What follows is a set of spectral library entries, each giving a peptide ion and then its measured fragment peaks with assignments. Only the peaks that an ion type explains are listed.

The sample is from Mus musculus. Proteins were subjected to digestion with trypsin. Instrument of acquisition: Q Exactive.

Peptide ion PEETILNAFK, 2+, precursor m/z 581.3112
130.087	15	y1-NH3
147.113	17	y1
199.108	100	a2
227.103	88	b2
294.182	43	y2
341.217	13	int(ILN)
356.145	35	b3
365.218	20	y3
439.182	17	b4-H2O
479.261	50	y4
592.346	47	y5
705.431	38	y6
806.479	61	y7
935.522	71	y8
1064.561	49	y9
Conf.: firm

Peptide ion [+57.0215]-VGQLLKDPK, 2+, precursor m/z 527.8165
130.087	7	y1-NH3
147.113	18	y1
186.088	5	int(GQ)
186.125	2	a2
214.119	10	b2
226.156	21	y2-H2O
227.140	2	y2-NH3
244.131	2	int(KD)
244.166	100	y2
299.172	7	int(GQL)
342.178	39	b3
357.215	2	int(LKD)
412.257	4	y7-H2O^2+
427.268	7	a4
455.263	33	b4
470.298	9	int(LLKD)
568.348	5	b5
600.373	5	y5
696.444	2	b6
713.459	6	y6
793.456	11	b7-H2O
811.470	61	b7
898.539	15	y8
Conf.: good